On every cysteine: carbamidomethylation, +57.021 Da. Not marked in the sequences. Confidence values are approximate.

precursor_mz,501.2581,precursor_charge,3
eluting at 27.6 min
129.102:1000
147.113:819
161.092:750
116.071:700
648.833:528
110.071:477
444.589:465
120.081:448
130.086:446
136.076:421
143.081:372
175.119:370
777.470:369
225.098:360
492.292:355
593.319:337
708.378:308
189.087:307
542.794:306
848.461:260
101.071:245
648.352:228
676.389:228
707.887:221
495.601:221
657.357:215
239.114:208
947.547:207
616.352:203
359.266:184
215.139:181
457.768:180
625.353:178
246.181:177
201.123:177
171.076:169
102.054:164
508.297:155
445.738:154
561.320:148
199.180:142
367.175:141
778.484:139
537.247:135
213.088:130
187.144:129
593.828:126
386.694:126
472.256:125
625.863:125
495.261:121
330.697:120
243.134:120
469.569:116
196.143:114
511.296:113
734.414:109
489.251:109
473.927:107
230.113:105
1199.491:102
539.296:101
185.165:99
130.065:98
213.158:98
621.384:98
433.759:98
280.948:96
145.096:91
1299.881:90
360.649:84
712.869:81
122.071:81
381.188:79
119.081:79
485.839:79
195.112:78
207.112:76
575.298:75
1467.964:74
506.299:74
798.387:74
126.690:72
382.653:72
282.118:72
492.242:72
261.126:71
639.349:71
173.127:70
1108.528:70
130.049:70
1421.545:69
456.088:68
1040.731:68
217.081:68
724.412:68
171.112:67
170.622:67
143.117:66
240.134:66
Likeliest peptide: STQTHVNDLM(ox)LVK - 0.99
Chemical formula: C63H108N18O22S
Theoretical neutral mass: 1500.7606 Da
Cleavages seen: 9 of 12
From protein: Kallikrein-7 (KLK7, P49862)
Taxon: Homo sapiens
Order not fixed by the main ion series: S1-T2, H5-V6, D8-L9
Fragment matches: 129.102 = y1-H2O, 147.113 = y1, 161.092 = a2, 648.833 = y11-NH3^2+, 110.071 = Imm-H, 130.086 = y1-NH3, 593.319 = y10^2+, 189.087 = b2, 542.794 = y9^2+, 848.461 = y7, 101.071 = Imm-Q, 648.352 = y11-H2O^2+, 657.357 = y11^2+, 359.266 = y3, 625.353 = y11-CH4SO^2+, 246.181 = y2, 171.076 = b2-H2O, 561.320 = y10-CH4SO^2+, 367.175 = int. QTH, 537.247 = b5-H2O, 495.261 = prec-H2O^3+, 734.414 = y6, 506.299 = y4

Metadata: This sample is of Homo sapiens origin. Ion dissociation was performed by HCD.